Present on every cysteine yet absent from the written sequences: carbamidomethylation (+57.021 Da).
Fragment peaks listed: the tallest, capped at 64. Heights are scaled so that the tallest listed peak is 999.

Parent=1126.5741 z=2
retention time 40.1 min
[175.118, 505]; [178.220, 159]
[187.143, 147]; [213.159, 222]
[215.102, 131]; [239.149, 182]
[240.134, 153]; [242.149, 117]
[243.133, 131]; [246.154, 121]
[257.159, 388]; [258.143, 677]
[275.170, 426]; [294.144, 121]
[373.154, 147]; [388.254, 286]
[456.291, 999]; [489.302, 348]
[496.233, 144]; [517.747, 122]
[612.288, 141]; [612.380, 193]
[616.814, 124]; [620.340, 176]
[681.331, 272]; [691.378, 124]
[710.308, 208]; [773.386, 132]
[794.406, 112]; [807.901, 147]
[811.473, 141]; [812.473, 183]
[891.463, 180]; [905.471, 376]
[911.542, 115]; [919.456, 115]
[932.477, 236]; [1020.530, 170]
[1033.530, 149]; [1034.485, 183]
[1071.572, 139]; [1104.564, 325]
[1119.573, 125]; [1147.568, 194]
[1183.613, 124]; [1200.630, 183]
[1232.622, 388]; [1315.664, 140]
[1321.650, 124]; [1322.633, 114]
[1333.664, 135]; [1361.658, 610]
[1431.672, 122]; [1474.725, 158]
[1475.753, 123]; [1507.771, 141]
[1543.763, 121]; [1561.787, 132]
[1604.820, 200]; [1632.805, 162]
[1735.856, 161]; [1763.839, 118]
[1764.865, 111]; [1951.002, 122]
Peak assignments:
- 215.102: b_2
- 242.149: internal-LQ
- 243.133: internal-EL
- 257.159: y_2-H2O
- 258.143: y_2-NH3
- 275.170: y_2
- 388.254: y_3
- 489.302: y_4
- 616.814: b_11++
- 620.340: y_5
- 681.331: b_12++
- 691.378: y_6
- 807.901: b_15-H2O++
- 905.471: y_16++
- 932.477: b_8
- 1020.530: y_9
- 1033.530: b_9
- 1104.564: b_10
- 1232.622: b_11
- 1333.664: a_12
- 1361.658: b_12
- 1474.725: b_13
- 1543.763: b_14-H2O
- 1561.787: b_14
- 1604.820: a_15
- 1632.805: b_15
- 1735.856: a_16
- 1763.839: b_16
Interpretation: VDIDGRLYTAQELSAMTLQK
ID confidence: 99%
Competing matches: -
Modifications: none | Formula: C97H162N26O33S | Precursor mass error: -8.1 ppm | Matched intensity: 51% | From protein: Chaperone protein DnaK (dnaK, A5FGL1) | Protein positions: 101-120

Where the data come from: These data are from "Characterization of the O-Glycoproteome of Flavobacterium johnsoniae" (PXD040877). The specimen is from Flavobacterium johnsoniae UW101. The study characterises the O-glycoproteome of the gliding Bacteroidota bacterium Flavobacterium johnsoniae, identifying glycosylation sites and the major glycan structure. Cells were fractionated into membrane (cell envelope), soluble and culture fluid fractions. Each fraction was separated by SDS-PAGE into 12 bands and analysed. Sample conditions: strain: UW101; material: soluble fraction; extract: SDS-PAGE gel bands, trypsin digest. The digest was prepared with trypsin. Data acquired on Orbitrap Fusion Lumos.